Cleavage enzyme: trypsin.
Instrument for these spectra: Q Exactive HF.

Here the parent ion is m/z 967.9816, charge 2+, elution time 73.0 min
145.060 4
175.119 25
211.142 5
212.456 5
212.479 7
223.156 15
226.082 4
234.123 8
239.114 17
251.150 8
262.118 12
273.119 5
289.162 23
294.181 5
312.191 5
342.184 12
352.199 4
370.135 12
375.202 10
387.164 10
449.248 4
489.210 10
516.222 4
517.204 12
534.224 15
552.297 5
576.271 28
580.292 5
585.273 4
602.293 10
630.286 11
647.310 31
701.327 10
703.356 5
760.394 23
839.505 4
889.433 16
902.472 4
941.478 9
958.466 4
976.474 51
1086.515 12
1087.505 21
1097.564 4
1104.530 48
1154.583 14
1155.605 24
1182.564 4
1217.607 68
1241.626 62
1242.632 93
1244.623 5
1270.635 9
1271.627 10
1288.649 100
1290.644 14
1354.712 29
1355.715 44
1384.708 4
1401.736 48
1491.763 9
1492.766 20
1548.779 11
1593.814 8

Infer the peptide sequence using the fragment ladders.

The neutral mass calculated from the precursor m/z 967.9816 and charge 2+ is 1933.949 Da.

In the y series, reading runs from the C-terminus and begins at water plus a proton (19.018):
y1 175.119: +156.101 = R
y2 289.162: +114.043 = N
y(n) 576.271: +287.109 = possibly T + W (order not shown)
y(n) 760.394: +184.123 = possibly A + L/I (order not shown)
y(n) 889.433: +129.039 = E
y(n) 976.474: +87.041 = S
y(n) 1104.530: +128.056 = Q
y(n) 1217.607: +113.077 = L/I
y(n) 1401.736: +184.129 = possibly A + L/I (order not shown)
Gap between the last y ion and the whole peptide (MH+): 533.22 = residues left unassigned

b series from the N-terminal end, starting value H+ (1.007):
b2 145.060: +144.053 = possibly G + S (order not shown)
b3 273.119: +128.059 = Q
b4 387.164: +114.045 = N
b5 534.224: +147.060 = F
b6 647.310: +113.086 = L/I
b(n) 1288.649: +641.339 = residues left unassigned

Between the cleavages of b 647.310 and y 1217.607, by the precursor mass: 71.05 = A
Between the cleavages of b 1288.649 and y 760.394, by the precursor mass: 113.08 = L/I
Between the cleavages of b 1288.649 and y 576.271, by the precursor mass: 71.04 = A

Putting the steps together: [144.053]QNFLALQSELA[287.109]NR. This is not a full sequence. Any L could be I.

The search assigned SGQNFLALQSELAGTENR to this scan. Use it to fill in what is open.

- SG: calculated 144.053, observed 144.053
- GTE: calculated 287.112, observed 287.109
The peptide's calculated mass is 1933.949 Da.

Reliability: very high, 99%
Annotation:
145.060: b2
175.119: y1
234.123: int NF-CO
262.118: int NF
273.119: b3
289.162: y2
370.135: b4-NH3
375.202: int NFL
387.164: b4
516.222: b5-H2O
517.204: b5-NH3
534.224: b5
576.271: y5
630.286: b6-NH3
647.310: b6
701.327: b7-NH3
760.394: y7
889.433: y8
941.478: b9-H2O
958.466: y9-H2O
976.474: y9
1086.515: y10-H2O
1087.505: y10-NH3
1104.530: y10
1217.607: y11
1270.635: b12-H2O
1271.627: b12-NH3
1288.649: b12
1384.708: y13-NH3
1401.736: y13
1548.779: y14